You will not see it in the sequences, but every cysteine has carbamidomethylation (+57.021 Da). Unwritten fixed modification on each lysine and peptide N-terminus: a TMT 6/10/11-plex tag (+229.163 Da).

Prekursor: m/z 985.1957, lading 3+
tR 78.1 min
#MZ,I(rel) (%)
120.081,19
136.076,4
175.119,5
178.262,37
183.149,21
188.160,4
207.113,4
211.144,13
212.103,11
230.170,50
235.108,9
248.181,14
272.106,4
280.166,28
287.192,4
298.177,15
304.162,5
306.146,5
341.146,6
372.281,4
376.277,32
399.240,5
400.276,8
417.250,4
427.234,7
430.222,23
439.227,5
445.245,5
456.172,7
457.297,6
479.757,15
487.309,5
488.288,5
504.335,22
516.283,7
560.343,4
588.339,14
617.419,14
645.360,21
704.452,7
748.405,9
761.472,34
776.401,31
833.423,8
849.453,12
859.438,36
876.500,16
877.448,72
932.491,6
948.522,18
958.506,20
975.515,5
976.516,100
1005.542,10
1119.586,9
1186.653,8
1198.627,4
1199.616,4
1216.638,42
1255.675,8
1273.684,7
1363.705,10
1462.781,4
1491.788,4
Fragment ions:
- 976.52: b8
- 877.45: b7
- 230.17: intact tag
- 1216.64: y9
- 859.44: b7-H2O
- 761.47: y5
- 376.28: y1
- 776.40: b6
- 280.17: int TVP-H2O
- 504.34: y2
- 183.15: int PI-CO
- 645.36: b5
- 958.51: b8-H2O
- 120.08: immonium F
- 948.52: a8
- 876.50: y6
- 298.18: int TVP
- 588.34: b4
- 617.42: y3
- 211.14: int PI
- 849.45: a7
- 212.10: int PN
- 1005.54: y7
- 1363.71: y10
- 1119.59: y8
- 235.11: int SF
- 748.41: a6
- 1186.65: b10
- 1255.68: b11-H2O
- 400.28: b2
- 1273.68: b11
- 456.17: int PNED
- 704.45: y4
- 516.28: int PISFA
- 341.15: int PNE
- 457.30: b3
- 932.49: y15-NH3^2
- 487.31: y2-NH3
- 306.15: int SFA
- 445.25: int PISF
- 1198.63: y9-H2O
- 207.11: int SF-CO
- 372.28: a2
- 287.19: b1
- 560.34: a4
- 1491.79: b13
- 1462.78: y11
- 1199.62: y9-NH3
Best hit: GIGMGMTVPISFAVFPNEDGSLQK
Confidence in the match: 0.99
Molecular formula: C127[13C]8H215N29[15N]2O38S2; Theoretical neutral mass: 2952.5495 Da; Share of listed intensity explained: 84%; Bonds covered: 21 of 23; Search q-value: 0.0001; Protein: Heme-binding protein 1 (Hebp1, G3HB42); Residues: 73-96; Protein's organism: Cricetulus griseus; Observed mass: 2952.565 Da; Stretches of unproven order: P9-I10, F12-A13

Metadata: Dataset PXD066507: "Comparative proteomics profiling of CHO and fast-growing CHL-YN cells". The sample was sourced from Cricetulus griseus. Sample details: tmt channels: CHO-K1-IgG cells, CHL-YN-IgG cells, lung tissue (triplicates); fraction: 24. Digestion protease: trypsin. The peptide ions were fragmented by HCD; the mass spectrometer was Orbitrap Fusion Lumos.